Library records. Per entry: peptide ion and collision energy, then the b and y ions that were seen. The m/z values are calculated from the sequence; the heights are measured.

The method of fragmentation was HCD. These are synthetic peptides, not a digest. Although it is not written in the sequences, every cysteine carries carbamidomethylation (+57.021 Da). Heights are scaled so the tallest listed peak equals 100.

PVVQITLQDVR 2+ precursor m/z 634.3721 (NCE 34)
1170.68=19 "y10"|1071.62=99 "y9"|972.55=66 "y8"|844.49=67 "y7"|731.40=68 "y6"|630.36=14 "y5"|537.34=5 "b5"|517.27=7 "y4"|424.26=28 "b4"|389.21=8 "y3"|
296.20=27 "b3"|274.19=81 "y2"|197.13=100 "b2"|175.12=53 "y1"

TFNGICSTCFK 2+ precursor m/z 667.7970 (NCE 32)
1086.47=49 "y9"|972.43=47 "y8"|915.41=16 "y7"|802.32=100 "y6"|693.30=3 "b6"|642.29=32 "y5"|555.26=21 "y4"|543.74=2 "y9(2+)"|533.27=7 "b5"|458.21=1 "y7(2+)"|
454.21=26 "y3"|420.19=24 "b4"|401.66=6 "y6(2+)"|363.17=18 "b3"|294.18=10 "y2"|249.12=56 "b2"|147.11=28 "y1"

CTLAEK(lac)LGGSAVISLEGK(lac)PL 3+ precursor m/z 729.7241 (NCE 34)
1002.49=3 "b9"|945.47=7 "b8"|728.42=1 "y6"|615.33=1 "y5"|580.78=1 "b11(2+)"|501.75=3 "b9(2+)"|473.24=3 "b8(2+)"|446.21=1 "b4"|429.27=2 "y3"|229.15=100 "y2"|
215.14=1 "y3(2+)"|132.10=1 "y1"

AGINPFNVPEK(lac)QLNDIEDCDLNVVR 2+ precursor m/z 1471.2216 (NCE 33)
813.43=100 "b8"|714.36=23 "b7"|600.38=99 "y5"|600.31=32 "b6"|487.30=28 "y4"|356.19=44 "b4"|274.19=34 "y2"|242.15=36 "b3"|175.12=70 "y1"

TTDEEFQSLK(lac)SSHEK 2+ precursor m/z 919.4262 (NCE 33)
1391.68=24 "y11"|1262.64=69 "y10"|1115.57=37 "y9"|987.51=100 "y8"|900.48=37 "y7"|787.39=45 "y6"|587.28=84 "y5"|576.21=26 "b5"|413.21=32 "y3"|318.13=27 "b3"|
203.10=39 "b2"|147.11=62 "y1"

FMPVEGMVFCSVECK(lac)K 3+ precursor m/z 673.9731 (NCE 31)
891.41=17 "b8"|792.34=16 "b7"|680.31=2 "y10(2+)"|661.30=10 "b6"|636.30=1 "y4"|604.28=1 "b5"|411.70=23 "y6(2+)"|347.23=100 "y2"|279.12=22 "b2"|147.11=73 "y1"

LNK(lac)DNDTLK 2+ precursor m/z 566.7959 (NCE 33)
1019.50=66 "y8"|905.46=100 "y7"|873.39=3 "b7"|772.35=1 "b6"|705.34=88 "y6"|657.32=1 "b5"|590.31=39 "y5"|543.28=3 "b4"|510.25=16 "y8(2+)"|476.27=11 "y4"|
453.23=19 "y7(2+)"|428.25=15 "b3"|361.24=25 "y3"|329.16=5 "b5(2+)"|260.20=15 "y2"|228.13=24 "b2"|147.11=35 "y1"

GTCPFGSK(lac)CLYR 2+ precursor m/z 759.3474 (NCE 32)
1359.62=1 "y10"|1102.54=8 "y8"|955.47=40 "y7"|898.45=3 "y6"|730.84=18 "y11(2+)"|707.28=4 "b7"|563.23=13 "b5"|478.24=4 "y7(2+)"|451.27=10 "y3"|338.18=32 "y2"|
319.11=5 "b3"|175.12=100 "y1"|159.08=19 "b2"

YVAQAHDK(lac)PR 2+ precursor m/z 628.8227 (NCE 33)
1093.57=8 "y9"|994.51=100 "y8"|923.47=28 "y7"|795.41=74 "y6"|785.36=6 "b7"|724.37=64 "y5"|587.31=35 "y4"|547.29=24 "y9(2+)"|533.27=6 "b5"|497.76=89 "y8(2+)"|
472.29=42 "y3"|462.24=18 "y7(2+)"|462.23=18 "b4"|398.21=14 "y6(2+)"|362.69=15 "y5(2+)"|334.18=14 "b3"|272.17=26 "y2"|263.14=58 "b2"|175.12=7 "y1"